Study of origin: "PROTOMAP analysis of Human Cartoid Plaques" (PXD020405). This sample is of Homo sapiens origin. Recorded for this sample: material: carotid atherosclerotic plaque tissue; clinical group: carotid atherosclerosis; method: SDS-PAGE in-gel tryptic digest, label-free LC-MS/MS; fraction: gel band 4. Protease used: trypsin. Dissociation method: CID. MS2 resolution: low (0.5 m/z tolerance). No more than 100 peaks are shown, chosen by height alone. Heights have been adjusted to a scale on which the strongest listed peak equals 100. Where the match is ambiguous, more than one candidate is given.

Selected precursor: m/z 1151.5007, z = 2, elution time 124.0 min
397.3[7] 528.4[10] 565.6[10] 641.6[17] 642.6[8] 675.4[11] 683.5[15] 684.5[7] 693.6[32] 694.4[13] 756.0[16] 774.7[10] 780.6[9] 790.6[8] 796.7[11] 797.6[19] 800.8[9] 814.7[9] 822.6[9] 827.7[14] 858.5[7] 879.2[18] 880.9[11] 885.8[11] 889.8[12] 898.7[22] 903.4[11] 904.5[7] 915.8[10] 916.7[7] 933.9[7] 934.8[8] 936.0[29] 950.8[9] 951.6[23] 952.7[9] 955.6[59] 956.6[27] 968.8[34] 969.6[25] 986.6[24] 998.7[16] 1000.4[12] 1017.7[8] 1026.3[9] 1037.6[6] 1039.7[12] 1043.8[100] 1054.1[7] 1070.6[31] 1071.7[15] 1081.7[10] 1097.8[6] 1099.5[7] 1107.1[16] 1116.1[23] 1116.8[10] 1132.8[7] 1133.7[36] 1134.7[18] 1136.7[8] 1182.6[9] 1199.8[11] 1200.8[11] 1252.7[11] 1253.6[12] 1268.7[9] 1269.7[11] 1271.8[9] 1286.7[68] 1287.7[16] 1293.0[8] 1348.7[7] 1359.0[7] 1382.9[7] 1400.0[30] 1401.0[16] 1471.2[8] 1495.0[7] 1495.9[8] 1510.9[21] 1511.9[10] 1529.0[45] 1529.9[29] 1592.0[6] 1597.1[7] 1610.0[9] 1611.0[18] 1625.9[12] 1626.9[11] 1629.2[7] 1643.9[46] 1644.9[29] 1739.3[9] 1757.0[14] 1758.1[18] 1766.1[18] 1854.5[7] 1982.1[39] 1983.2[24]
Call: SESELIDELSEDFDRSEC(pam)K
Estimated confidence: 70%
Observed mass: 2300.987 Da
Annotation: 528.4 -> b5-H2O | 641.6 -> b6-H2O | 642.6 -> b6-H2O iso1 | 693.6 -> y5 | 774.7 -> b7 | 790.6 -> y6-H2O | 822.6 -> y13^2+ | 879.2 -> y14^2+ | 885.8 -> b8-H2O | 903.4 -> b8 | 904.5 -> b8 iso1 | 955.6 -> y7 | 956.6 -> y7 iso1 | 998.7 -> b9-H2O | 1000.4 -> y16^2+ | 1043.8 -> y17^2+ | 1070.6 -> y8 | 1071.7 -> y8 iso1 | 1199.8 -> y9 | 1268.7 -> y10-H2O | 1269.7 -> y10-NH3 | 1286.7 -> y10 | 1287.7 -> y10 iso1 | 1382.9 -> y11-NH3 | 1400.0 -> y11 | 1401.0 -> y11 iso1 | 1495.0 -> b13 | 1495.9 -> b13 iso1 | 1510.9 -> y12-H2O | 1511.9 -> y12-H2O iso1 | 1529.0 -> y12 | 1529.9 -> y12 iso1 | 1592.0 -> b14-H2O | 1610.0 -> b14 | 1625.9 -> y13-H2O | 1626.9 -> y13-H2O iso1 | 1643.9 -> y13 | 1644.9 -> y13 iso1 | 1757.0 -> y14 | 1758.1 -> y14 iso1 | 1766.1 -> b15 | 1982.1 -> b17 | 1983.2 -> b17 iso1